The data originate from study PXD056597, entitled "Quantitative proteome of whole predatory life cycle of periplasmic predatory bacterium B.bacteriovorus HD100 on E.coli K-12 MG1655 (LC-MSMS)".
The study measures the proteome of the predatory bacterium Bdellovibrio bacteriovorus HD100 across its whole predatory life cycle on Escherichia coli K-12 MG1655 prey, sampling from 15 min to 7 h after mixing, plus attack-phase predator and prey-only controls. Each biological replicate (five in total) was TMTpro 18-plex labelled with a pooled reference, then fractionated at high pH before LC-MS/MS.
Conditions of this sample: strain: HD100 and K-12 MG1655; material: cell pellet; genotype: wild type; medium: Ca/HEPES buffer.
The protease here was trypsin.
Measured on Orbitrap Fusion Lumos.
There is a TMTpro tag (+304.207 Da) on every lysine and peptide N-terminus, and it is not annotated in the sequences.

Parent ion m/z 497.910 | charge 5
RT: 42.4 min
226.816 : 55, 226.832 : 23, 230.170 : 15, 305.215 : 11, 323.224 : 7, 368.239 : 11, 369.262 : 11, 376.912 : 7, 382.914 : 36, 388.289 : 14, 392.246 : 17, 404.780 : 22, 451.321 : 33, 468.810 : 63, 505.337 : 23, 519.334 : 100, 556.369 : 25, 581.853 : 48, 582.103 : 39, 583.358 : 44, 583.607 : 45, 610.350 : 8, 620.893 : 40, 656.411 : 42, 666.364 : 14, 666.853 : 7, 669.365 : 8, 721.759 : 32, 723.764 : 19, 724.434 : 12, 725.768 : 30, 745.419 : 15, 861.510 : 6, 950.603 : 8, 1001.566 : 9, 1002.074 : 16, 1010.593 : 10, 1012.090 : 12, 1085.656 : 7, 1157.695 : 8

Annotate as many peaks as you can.
519.33 (b4++) | 468.81 (b3++) | 656.41 (y6++) | 620.89 (y5++) | 451.32 (y1) | 556.37 (y4++) | 404.78 (b2++) | 392.25 (b5+++) | 745.42 (b8++) | 305.22 (intact tag) | 369.26 (b1++) | 1157.70 (b5-NH3)

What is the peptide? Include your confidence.
KAQTHAEDLKK
Estimated probability: 99%